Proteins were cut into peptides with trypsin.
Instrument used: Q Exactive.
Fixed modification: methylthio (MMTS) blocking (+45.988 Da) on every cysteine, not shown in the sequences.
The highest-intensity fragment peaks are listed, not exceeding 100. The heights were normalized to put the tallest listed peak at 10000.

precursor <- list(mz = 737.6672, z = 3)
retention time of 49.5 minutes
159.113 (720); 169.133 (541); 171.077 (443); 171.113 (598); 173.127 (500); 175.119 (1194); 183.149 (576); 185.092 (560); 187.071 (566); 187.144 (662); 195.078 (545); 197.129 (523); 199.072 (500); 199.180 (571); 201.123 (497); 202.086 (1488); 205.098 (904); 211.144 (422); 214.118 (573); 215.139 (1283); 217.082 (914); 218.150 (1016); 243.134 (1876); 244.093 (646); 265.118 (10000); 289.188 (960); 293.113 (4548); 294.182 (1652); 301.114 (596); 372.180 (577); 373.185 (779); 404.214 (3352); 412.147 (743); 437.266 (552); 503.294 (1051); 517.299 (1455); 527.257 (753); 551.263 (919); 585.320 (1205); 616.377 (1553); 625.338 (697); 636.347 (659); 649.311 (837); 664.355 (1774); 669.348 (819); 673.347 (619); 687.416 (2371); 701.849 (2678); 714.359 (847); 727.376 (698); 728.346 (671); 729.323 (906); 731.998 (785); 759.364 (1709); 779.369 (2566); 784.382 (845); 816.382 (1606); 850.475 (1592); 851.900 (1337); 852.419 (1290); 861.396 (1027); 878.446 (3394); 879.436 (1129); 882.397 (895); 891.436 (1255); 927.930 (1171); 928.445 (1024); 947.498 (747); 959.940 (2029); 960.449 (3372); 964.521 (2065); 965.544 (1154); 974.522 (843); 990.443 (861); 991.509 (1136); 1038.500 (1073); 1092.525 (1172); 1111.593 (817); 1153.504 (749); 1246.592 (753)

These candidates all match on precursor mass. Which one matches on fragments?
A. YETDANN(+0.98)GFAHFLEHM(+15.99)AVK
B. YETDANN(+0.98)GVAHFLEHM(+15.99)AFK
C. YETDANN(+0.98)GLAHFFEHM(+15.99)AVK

Select B (YETDANN(+0.98)GVAHFLEHM(+15.99)AFK).

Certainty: 95%
Labelled peaks:
mz,ion
265.118,a2
293.113,b2
960.449,y17^2+ 13C
701.849,y12^2+
959.940,y17^2+
759.364,y13^2+
294.182,y2
816.382,y14^2+
851.900,y15^2+
891.436,y7
1038.500,y8
714.359,y6-CH4SO
784.382,y14-CH4SO^2+
649.311,y5
731.998,precursor-NH3^3+
527.257,int(HFLE)
1246.592,y10
673.347,y11^2+
301.114,int(DAN)